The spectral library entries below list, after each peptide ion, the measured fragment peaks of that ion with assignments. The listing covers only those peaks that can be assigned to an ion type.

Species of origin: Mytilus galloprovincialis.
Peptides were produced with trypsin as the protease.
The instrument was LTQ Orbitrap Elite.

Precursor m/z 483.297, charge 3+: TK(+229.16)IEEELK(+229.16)
102.054  18 imm. E
215.139  7 int(IE-CO)
230.170  59 tag ion
231.097  9 int(EE-CO)
241.082  9 int(EE-H2O)
243.134  7 int(IE)
259.092  7 int(EE)
359.248  3 y1-NH3
370.126  1 int(EEE-H2O)
372.176  1 int(IEE)
376.275  57 y1
388.135  1 int(EEE)
431.317  14 a2
441.301  4 b2-H2O
442.286  4 b2-NH3
459.313  100 b2
471.349  4 y2-H2O
489.359  39 y2
544.401  9 a3
572.396  20 b3
600.391  9 y3-H2O
618.402  19 y3
673.444  3 a4
701.440  10 b4
729.433  7 y4-H2O
747.444  19 y4
802.484  4 a5
830.481  5 b5
858.478  6 y5-H2O
876.485  8 y5
Estimated probability: 99%

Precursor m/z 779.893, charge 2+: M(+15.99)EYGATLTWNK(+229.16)
102.055  3 imm. E
136.076  23 imm. Y
213.087  7 b2-CH4SO
230.170  100 tag ion
249.090  25 a2
259.075  7 b2-H2O
277.085  18 b2
376.150  13 b3-CH4SO
376.276  28 y1
440.149  14 b3
473.292  3 y2-NH3
490.319  24 y2
676.398  24 y3
777.447  24 y4
890.531  6 y5
991.577  6 y6
Estimated probability: 99%

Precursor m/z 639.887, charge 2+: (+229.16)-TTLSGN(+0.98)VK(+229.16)
230.170  100 tag ion
303.223  16 a1
331.218  25 b1
376.276  31 y1
404.270  9 a2
414.255  2 b2-H2O
432.266  25 b2
475.344  38 y2
517.354  7 a3
545.350  13 b3
590.369  2 y3
604.385  2 a4
632.381  11 b4
647.392  13 y4
716.409  2 y5-H2O
734.424  25 y5
786.414  2 b6-H2O
804.430  39 b6
847.511  6 y6
903.498  5 b7
948.551  12 y7
Estimated probability: 99%